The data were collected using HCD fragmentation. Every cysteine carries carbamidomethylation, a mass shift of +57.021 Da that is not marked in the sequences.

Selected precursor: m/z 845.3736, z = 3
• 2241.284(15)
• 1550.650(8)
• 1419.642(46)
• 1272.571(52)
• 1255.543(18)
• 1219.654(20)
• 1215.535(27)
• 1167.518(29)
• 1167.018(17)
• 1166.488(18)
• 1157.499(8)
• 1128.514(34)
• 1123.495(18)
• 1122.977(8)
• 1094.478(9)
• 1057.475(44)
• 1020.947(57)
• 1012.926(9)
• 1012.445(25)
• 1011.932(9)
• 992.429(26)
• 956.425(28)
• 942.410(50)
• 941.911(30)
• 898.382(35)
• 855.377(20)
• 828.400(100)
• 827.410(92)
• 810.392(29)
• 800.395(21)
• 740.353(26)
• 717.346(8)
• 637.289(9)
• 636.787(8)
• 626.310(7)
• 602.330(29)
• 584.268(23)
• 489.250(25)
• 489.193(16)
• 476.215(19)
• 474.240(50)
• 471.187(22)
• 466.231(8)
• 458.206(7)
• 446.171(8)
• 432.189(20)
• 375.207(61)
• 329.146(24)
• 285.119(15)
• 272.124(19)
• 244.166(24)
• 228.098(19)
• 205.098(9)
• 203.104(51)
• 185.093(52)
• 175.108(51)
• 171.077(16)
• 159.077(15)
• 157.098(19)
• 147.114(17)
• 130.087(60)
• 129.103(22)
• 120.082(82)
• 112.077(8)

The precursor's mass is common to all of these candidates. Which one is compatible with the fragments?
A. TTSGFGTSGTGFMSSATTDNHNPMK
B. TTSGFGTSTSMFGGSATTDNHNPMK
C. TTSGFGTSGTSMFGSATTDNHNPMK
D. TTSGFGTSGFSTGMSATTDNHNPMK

C (TTSGFGTSGTSMFGSATTDNHNPMK). The matched b and y ions number 18 for A, 20 for B, 22 for C and 18 for D.

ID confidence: 99%
What each peak is: 120.082 imm. F | 129.103 y1-H2O | 130.087 y1-NH3 | 147.114 y1 | 159.077 int(GT) | 175.108 a2 | 185.093 b2-H2O | 203.104 b2 | 205.098 int(GF) | 272.124 b3-H2O | 329.146 b4-H2O | 375.207 y3 | 476.215 b5-H2O | 489.250 y4 | 626.310 y5 | 636.787 y12++ | 637.289 y12++ isotope | 740.353 y6 | 855.377 y7 | 898.382 y17++ | 941.911 y18++ | 942.410 y18++ isotope | 956.425 y8 | 992.429 y19++ | 1011.932 y20-H2O++ | 1012.445 y20-NH3++ | 1020.947 y20++ | 1057.475 y9 | 1094.478 y21++ | 1122.977 y22++ | 1128.514 y10 | 1157.499 y23-H2O++ | 1166.488 y23++ | 1215.535 y11 | 1255.543 y12-NH3 | 1272.571 y12 | 1419.642 y13 | 1550.650 y14